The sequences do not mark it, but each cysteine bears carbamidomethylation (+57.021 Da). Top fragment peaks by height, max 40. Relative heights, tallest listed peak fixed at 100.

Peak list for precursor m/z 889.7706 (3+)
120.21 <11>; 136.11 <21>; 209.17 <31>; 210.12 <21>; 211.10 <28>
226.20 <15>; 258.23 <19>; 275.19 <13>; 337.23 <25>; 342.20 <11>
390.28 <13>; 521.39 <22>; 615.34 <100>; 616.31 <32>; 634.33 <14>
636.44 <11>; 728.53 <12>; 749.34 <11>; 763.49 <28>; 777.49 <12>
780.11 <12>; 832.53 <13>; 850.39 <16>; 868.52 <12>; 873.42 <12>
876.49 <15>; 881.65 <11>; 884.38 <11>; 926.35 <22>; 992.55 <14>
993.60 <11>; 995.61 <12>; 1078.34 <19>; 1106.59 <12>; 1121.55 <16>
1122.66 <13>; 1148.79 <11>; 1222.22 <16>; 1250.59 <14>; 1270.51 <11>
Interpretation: AHQLAIDTYQEFEETYIPKDQK [0.99]
Mods: none
Elemental formula: C120H179N29O40
Theoretical neutral mass: 2666.2864 Da
Precursor error: +1.3 ppm
Share of listed intensity explained: 62%
Observed mass: 2666.290 Da
Order not shown by the fragments: A1-H2, L4-A5, Y9-E11, T15-Y16, P18-K19, Q21-K22
Fragment ions: Imm-F = 120.21; Imm-Y = 136.11; b2 = 209.17; y2-NH3 = 258.23; y2 = 275.19; b3 = 337.23; y3 = 390.28; b5 = 521.39; y5 = 615.34; y5 isotope = 616.31; b6 = 634.33; y6 = 728.53; b7 = 749.34; b8-H2O = 832.53; b8 = 850.39; y7-H2O = 873.42; y8 = 992.55; y8 isotope = 993.60; y9 = 1121.55; y9 isotope = 1122.66; y10 = 1250.59; b11 = 1270.51

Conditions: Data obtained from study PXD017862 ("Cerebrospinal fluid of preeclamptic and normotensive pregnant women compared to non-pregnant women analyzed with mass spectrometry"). The analysed material came from Homo sapiens. Proteins were proteolysed with trypsin. The spectra were recorded on Orbitrap Fusion Lumos. Fragment tolerance: 0.5 m/z.